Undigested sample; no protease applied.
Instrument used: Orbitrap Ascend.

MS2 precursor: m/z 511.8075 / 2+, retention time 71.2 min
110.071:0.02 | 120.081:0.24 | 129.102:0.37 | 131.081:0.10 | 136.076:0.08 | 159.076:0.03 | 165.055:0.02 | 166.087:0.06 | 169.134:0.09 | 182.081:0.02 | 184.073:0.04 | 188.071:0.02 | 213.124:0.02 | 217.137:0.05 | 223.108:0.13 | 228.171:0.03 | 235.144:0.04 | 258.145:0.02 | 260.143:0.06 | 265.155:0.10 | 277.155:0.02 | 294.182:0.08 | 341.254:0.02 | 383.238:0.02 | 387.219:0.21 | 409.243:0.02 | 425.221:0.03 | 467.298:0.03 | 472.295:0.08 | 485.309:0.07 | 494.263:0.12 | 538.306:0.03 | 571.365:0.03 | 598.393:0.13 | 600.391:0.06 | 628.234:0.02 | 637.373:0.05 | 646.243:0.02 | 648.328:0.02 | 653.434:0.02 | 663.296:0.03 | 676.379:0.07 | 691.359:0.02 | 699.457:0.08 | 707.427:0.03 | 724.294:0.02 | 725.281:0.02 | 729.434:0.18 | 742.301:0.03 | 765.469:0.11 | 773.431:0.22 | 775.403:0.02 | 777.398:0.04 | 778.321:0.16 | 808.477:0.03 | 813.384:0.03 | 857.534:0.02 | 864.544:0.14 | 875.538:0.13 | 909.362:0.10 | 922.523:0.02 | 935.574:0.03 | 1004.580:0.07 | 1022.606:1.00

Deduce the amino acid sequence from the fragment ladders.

Precursor m/z = 511.8075, charge = 2+, neutral mass = 1021.600 Da.

y ions, from the C-terminus, starting at water plus a proton (19.018):
y1 166.087: +147.069 = F
y2 294.182: +128.095 = K
y3 425.221: +131.039 = M
y4 538.306: +113.085 = L/I
y5 637.373: +99.067 = V
y6 765.469: +128.096 = K
y7 864.544: +99.075 = V
y8 935.574: +71.030 = A
Last y ion to MH+: 87.03 = S

The b ions, taken from the N-terminus, build up from a proton (1.007):
b2 159.076: +158.069 = a gap, perhaps A + S, or G + T
b3 258.145: +99.069 = V
b5 485.309: +227.164 = a gap, perhaps K + V
b6 598.393: +113.084 = L/I
b7 729.434: +131.041 = M
b8 857.534: +128.100 = K
From the last b ion up to MH+ less water: 147.06 = F

The assignment is SAVKVLMKF, and calculation gives its mass as 1021.599 Da. The steps do not tell L from I, so the letters chosen there are not shown by the ladders.

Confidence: 99%
Peak assignments: Imm-F (120.081), a2 (131.081), b2 (159.076), y1 (166.087), b3 (258.145), y2-17 (277.155), y2 (294.182), int KVL (341.254), y6^2 (383.238), y3 (425.221), b5-18 (467.298), int KVLM (472.295), b5 (485.309), y4 (538.306), b6 (598.393), y5 (637.373), b7 (729.434), y6 (765.469), b8 (857.534), y7 (864.544), y8 (935.574), precursor (1022.606)